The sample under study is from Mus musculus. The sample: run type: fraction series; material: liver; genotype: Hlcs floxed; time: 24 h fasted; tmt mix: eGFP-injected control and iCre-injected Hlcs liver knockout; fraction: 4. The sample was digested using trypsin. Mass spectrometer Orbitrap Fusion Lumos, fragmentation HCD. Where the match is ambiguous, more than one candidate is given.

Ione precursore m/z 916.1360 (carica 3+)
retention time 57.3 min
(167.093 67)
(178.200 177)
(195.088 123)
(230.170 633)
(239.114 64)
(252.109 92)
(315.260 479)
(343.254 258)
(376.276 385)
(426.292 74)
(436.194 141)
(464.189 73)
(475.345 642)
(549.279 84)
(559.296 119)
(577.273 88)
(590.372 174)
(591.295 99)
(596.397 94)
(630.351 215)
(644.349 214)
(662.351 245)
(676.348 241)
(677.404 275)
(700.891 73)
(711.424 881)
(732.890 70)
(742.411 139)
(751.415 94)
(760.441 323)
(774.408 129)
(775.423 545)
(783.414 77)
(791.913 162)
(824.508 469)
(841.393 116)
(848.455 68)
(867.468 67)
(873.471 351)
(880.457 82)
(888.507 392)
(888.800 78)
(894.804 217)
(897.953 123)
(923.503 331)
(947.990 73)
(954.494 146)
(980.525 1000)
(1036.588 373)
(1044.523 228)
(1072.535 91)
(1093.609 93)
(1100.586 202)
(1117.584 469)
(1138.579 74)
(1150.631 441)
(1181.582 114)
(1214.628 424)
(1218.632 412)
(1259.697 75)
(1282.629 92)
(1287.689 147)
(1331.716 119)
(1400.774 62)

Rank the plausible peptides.
[+229.1629]-IM[+15.9949]GLDLPDGGHLTHGYM[+15.9949]SDVK[+229.1629]
P(correct): 99%
Runners-up: none close

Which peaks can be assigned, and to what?
230.17 intact tag; 252.11 internal GGH; 315.26 a1; 343.25 b1; 376.28 y1; 426.29 b2-64; 464.19 internal PDGGH; 475.35 y2; 559.30 y8-64^2; 577.27 internal PDGGHL; 590.37 y3; 591.30 y8^2; 596.40 b4-64; 676.35 b11^2; 677.40 y4; 711.42 b5-64; 732.89 b12^2; 760.44 y5-64; 774.41 b13-18^2; 775.42 b5; 783.41 b13^2; 824.51 b6-64; 880.46 b15^2; 888.51 b6; 894.80 parent-64^3; 923.50 y6-64; 980.53 y7-64; 1036.59 b8-64; 1044.52 y7; 1093.61 b9-64; 1100.59 b8; 1117.58 y8-64; 1150.63 b10-64; 1181.58 y8; 1214.63 b10; 1218.63 y9-64; 1282.63 y9; 1287.69 b11-64; 1331.72 y10-64; 1400.77 b12-64

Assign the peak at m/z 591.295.
The peak at m/z 591.295 is y8^2: the last 8 residues (HGYMSDVK), charge 2+.